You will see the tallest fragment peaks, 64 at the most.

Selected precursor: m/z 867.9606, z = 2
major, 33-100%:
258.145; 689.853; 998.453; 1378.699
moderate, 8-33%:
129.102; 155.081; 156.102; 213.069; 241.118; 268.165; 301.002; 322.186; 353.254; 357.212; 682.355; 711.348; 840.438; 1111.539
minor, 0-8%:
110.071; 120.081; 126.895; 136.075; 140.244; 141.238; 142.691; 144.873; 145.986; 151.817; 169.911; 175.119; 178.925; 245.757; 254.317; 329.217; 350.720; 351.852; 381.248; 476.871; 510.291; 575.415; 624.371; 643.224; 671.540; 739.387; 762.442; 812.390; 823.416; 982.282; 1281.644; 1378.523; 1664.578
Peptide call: GK[+72.0211]VPGLIEGTPYEFR
P(correct): 0.90
Other contenders: none in contention
Chemical formula: C80H123N19O24
Precursor mass error: +4.5 ppm
Bonds covered: 9 of 14
Fragment assignments: 1378.699 y(12) | 258.145 b(2) | 689.853 y(12)^2+ | 998.453 y(8) | 1111.539 y(9) | 357.212 b(3) | 268.165 int. PGL | 711.348 y(5) | 241.118 b(2)-NH3 | 155.081 int. PG | 322.186 y(2) | 1281.644 y(11) | 120.081 imm(F) | 381.248 int. PGLI | 136.075 imm(Y) | 739.387 y(13)^2+ | 624.371 b(6) | 812.390 y(6) | 510.291 int. PGLIE | 175.119 y(1) | 329.217 a(3)

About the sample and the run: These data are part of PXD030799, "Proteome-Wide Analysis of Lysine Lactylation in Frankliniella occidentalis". The sample was obtained from Frankliniella sp. BIOUG14947-G11. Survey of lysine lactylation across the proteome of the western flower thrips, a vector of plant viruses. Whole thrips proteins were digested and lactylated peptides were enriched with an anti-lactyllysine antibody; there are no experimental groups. Sample details: material: whole insect; extract: anti-lactyllysine immunoaffinity enrichment. Peptides were generated by digestion with trypsin. Data were collected with HCD fragmentation on Q Exactive HF.